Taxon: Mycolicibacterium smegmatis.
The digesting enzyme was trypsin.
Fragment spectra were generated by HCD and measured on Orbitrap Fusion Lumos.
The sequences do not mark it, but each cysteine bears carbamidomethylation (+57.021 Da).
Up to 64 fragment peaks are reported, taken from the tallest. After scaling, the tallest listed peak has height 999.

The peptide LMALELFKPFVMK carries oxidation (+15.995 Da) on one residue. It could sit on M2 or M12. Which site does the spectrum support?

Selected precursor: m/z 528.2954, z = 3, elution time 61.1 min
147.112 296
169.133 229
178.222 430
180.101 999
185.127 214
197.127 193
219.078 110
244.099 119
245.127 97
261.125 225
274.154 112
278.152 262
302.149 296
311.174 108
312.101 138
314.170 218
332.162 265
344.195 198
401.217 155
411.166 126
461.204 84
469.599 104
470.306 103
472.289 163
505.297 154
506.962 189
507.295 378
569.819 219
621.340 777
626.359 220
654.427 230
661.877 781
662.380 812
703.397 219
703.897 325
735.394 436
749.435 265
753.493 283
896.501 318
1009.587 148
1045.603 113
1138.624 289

The modification sits at M2, so the peptide is LM[Oxidation]ALELFKPFVMK. What is seen for y5 at 621.340, y11^2 at 661.877 and y7 at 896.501 fits M2 and does not fit M12.

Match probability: 99%
Matched peaks: 147.112 y1 +K, 278.152 y2 +M, 621.340 y5 +PFV, 311.174 y5^2, 749.435 y6 +K, 896.501 y7 +F, 1009.587 y8 +L, 505.297 y8^2, 1138.624 y9 +E, 569.819 y9^2, 626.359 y10^2 +L, 661.877 y11^2 +A, 735.394 y12^2 +M[Oxidation], 261.125 b2 +LM[Oxidation], 332.162 b3 +A, 703.397 y12-64^2, 197.127 b2-64, 506.962 precursor-64^3, 185.127 int AL, 219.078 int M[Oxidation]A, 245.127 int PF, 314.170 int ALE, 344.195 int PFV, 461.204 int M[Oxidation]ALE, 472.289 int KPFV, 662.380 y11^2 isotope, 703.897 y12-64^2 isotope